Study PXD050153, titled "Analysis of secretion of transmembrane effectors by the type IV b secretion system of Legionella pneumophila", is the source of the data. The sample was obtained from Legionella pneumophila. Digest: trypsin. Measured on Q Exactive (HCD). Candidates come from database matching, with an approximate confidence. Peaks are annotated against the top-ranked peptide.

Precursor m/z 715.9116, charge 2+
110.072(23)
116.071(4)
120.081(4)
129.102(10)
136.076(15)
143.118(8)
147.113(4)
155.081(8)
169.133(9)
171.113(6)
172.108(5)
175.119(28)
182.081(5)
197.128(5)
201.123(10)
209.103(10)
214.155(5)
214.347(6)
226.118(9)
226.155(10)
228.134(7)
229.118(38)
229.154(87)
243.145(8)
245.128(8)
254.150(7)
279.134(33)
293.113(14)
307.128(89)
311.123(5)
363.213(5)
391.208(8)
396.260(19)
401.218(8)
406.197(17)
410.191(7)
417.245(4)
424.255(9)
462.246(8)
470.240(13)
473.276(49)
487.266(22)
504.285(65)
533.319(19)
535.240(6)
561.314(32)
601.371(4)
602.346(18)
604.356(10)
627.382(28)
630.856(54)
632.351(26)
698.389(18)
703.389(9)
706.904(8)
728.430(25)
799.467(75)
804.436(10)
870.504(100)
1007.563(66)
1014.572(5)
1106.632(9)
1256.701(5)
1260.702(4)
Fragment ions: H immonium 110.072; a2 143.118; internal GP 155.081; internal PV-CO 169.133; b2 171.113; y1 175.119; internal PV 197.128; internal HA 209.103; b3 228.134; internal GPV 254.150; internal GPVH 391.208; a5 396.260; y3 417.245; b5 424.255; y9++ 504.285; a6 533.319; b6 561.314; y11++ 602.346; a7 604.356; y5 627.382; y12++ 630.856; b7 632.351; b8 703.389; p-H2O++ 706.904; y6 728.430; y7 799.467; b9 804.436; y8 870.504; y9 1007.563; b11 1014.572; y10 1106.632; b13 1256.701; y12 1260.702
Putative peptide: GLGPVHAATPILER
Match confidence: 99%
Competing matches: none close
Modifications: none
Share of listed intensity explained: 58%
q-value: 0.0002
Measured neutral mass: 1429.809 Da
Residues whose order the peaks leave open: G1-L2, P10-I11, L12-E13